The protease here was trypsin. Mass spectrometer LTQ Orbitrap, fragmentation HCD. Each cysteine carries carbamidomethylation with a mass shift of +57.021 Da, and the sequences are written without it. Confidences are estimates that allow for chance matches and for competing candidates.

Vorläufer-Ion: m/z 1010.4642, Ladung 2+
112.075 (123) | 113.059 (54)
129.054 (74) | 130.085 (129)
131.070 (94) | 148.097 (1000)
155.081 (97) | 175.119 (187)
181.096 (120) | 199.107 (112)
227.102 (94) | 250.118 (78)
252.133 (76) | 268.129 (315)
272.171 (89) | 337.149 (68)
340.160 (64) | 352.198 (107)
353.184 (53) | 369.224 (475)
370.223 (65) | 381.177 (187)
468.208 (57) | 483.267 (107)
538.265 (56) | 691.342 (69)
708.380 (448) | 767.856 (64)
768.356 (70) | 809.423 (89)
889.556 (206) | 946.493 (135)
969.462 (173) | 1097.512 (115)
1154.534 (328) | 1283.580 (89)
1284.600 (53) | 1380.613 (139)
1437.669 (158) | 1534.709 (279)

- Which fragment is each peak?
  y1 = 175.119, y2 = 272.171, y3 = 369.224, y4 = 483.267, y6 = 708.380, y7 = 809.423, y8 = 969.462, y10 = 1097.512, y11 = 1154.534, y12 = 1283.580, y14 = 1437.669, y15 = 1534.709, y15++ = 767.856, y3-NH3 = 352.198, b4-H2O = 381.177, b5-H2O = 468.208, int. PG = 155.081, int. PT-H2O = 181.096, int. PT = 199.107, int. PE = 227.102, int. PGP = 252.133, int. PQN = 340.160, y15++ iso1 = 768.356

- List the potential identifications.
  (ac)-ASPTSPGPEGGACTPQNPPR (near certain, 99%)

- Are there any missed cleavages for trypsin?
  No, none.

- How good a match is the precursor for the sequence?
  The error is +1.1 ppm, given a calculated m/z of 1010.4631.

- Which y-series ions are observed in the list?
  y1, y2, y3, y4, y6, y7, y8, y10, y11, y12, y14 and y15.

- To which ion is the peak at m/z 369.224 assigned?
  That peak, m/z 369.224, is y3: the last 3 residues (PPR), charge 1+.